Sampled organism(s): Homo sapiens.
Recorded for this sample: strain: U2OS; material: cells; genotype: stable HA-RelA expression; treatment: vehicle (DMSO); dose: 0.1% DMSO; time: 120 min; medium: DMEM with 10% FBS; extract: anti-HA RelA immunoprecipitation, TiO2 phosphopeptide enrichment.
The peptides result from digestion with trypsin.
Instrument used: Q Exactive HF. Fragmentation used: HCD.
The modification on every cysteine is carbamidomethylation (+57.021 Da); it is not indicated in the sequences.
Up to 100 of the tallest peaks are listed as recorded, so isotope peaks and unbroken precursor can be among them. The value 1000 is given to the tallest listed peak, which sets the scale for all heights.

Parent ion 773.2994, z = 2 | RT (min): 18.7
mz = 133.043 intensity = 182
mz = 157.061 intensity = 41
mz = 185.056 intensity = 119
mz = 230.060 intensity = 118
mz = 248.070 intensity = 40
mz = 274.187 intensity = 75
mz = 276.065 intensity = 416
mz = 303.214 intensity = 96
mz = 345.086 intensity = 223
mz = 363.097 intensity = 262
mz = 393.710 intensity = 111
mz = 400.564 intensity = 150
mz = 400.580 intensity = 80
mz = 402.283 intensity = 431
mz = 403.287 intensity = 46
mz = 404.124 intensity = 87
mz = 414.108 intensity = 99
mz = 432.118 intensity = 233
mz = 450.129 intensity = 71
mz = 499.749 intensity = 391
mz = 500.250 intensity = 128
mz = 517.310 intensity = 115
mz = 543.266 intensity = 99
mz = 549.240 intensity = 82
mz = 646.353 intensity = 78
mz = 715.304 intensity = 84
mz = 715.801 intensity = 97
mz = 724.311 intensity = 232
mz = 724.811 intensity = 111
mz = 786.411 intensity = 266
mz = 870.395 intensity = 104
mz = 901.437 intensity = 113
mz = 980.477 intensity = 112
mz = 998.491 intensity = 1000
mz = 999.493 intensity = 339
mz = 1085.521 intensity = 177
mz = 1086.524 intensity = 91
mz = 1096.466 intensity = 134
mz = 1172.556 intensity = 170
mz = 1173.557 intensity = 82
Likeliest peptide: CDSSPDS(ph)AEDVRK
Confidence: 99%
Other contenders: none found
PTMs: phosphorylation on S7
Chemical formula: C56H93N18O29PS
Calculated monoisotopic mass: 1544.5814 Da
Precursor mass error: +1.8 ppm
Matched intensity: 82%
Backbone bonds with an ion: 7 of 12
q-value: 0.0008
Residues whose order the peaks leave open: C1-D2, P5-A8, R12-K13
Fragment ions:
998.49	y9-H3PO4
402.28	y3
276.07	b2
499.75	y9-H3PO4++
999.49	y9-H3PO4 M+1
786.41	y7-H3PO4
363.10	b3
432.12	b4-H2O
724.31	precursor-H3PO4++
345.09	b3-H2O
133.04	a1
1085.52	y10-H3PO4
1172.56	y11-H3PO4
1096.47	y9
500.25	EDVR internal
517.31	y4
901.44	y8-H3PO4
393.71	y7-H3PO4++
724.81	precursor-H3PO4++ M+1
543.27	y10-H3PO4++
303.21	y2
1086.52	y10-H3PO4 M+1
1173.56	y11-H3PO4 M+1
646.35	y5
450.13	b4
403.29	y3 M+1
248.07	a2